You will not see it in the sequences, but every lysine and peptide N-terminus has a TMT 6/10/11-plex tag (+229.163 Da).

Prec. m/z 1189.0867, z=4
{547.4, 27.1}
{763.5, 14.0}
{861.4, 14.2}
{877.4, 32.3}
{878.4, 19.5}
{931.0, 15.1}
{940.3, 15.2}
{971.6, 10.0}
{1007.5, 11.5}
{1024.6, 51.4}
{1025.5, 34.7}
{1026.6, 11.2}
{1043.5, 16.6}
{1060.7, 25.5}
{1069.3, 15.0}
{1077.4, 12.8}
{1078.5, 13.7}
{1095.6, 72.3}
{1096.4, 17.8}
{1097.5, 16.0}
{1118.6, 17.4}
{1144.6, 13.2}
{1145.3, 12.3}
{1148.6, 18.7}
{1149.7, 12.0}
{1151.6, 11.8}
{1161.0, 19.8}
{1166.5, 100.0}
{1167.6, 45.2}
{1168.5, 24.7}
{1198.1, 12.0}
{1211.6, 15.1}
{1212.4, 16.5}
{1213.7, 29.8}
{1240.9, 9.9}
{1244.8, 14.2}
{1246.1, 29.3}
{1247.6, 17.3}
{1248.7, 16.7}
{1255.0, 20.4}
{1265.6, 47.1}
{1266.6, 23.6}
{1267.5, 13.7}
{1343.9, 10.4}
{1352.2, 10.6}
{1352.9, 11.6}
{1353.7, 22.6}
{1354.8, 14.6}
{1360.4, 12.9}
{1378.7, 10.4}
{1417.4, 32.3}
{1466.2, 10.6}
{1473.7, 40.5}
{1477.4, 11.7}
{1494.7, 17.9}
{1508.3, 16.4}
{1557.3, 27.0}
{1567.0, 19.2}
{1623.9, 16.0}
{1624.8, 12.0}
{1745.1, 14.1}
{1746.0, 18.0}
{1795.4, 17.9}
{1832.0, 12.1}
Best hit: NINDEDLTS(ph)PLKELNGQSPVQLSVDEIVAAM(ox)NSEDQER selected as M+1
Certainty: toss-up, 60%
Next best: NINDEDLTSPLKELNGQS(ph)PVQLSVDEIVAAM(ox)NSEDQER selected as M+1 (long shot, 15%); NINDEDLTSPLKELN(deam)GQS(ph)PVQLSVDEIVAAM(ox)NSEDQER (long shot, 15%)
Protein match: Importin subunit alpha (Pen, P52295); Protein's organism: Drosophila melanogaster
Peak annotations (first sequence):
ion	m/z
y10	1166.5
y9	1095.6
y8	1024.6
y11	1265.6
y10 M+1	1167.6
y8 M+1	1025.5
y7	877.4
b9-98	1213.7
y4	547.4
y11 M+1	1266.6
y7 M+1	878.4
y11-18	1247.6
y11-18 M+1	1248.7
b7	1043.5
b12(2+)	940.3
b15-98(2+)	1069.3
y6	763.5
b8	1144.6
y8-17	1007.5
b20(2+)	1352.2
y12	1378.7

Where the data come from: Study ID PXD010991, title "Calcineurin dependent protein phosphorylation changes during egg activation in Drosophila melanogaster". The sample was taken from Drosophila melanogaster. Conditions of this sample: material: mature oocytes and activated unfertilized eggs (mixed in TMT set); extract: global proteome (high-pH reversed-phase fractions combined); mixed conditions: control and calcineurin-perturbed germline, oocyte and activated egg. The digest was prepared with trypsin. The experiment used Orbitrap Fusion as its mass spectrometer. MS2 resolution: low (0.5 m/z tolerance).